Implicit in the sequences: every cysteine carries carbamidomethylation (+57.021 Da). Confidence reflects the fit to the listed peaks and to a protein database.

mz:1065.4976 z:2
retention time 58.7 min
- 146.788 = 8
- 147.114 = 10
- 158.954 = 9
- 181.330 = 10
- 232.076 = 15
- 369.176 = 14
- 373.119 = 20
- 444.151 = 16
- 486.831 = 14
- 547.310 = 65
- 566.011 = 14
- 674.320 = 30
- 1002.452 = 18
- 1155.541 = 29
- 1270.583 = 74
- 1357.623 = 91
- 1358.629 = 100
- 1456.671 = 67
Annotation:
mz,ion
147.11,y1
547.31,y5
1155.54,y10
1270.58,y11
1357.62,y12
1456.67,y13
674.32,b6
232.08,AC internal
1358.63,y12 iso1
Best candidate: VACETLVSN[Deamidated]GFCMITGELK, probability 0.90
Elemental formula: C90H148N22O31S3; Explained intensity: 80%; Cleavages seen: 6 of 18; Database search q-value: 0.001; From protein: S-adenosylmethionine synthase (metK, P56460); Taxon: Helicobacter pylori; Observed mass: 2128.981 Da; Order not fixed by the main ion series: V1-L6, G10-I14, T15-L18

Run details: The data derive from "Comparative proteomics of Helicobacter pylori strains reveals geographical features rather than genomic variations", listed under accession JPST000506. Recorded for this sample: organism: Helicobacter pylori. Peptides were generated by digestion with trypsin.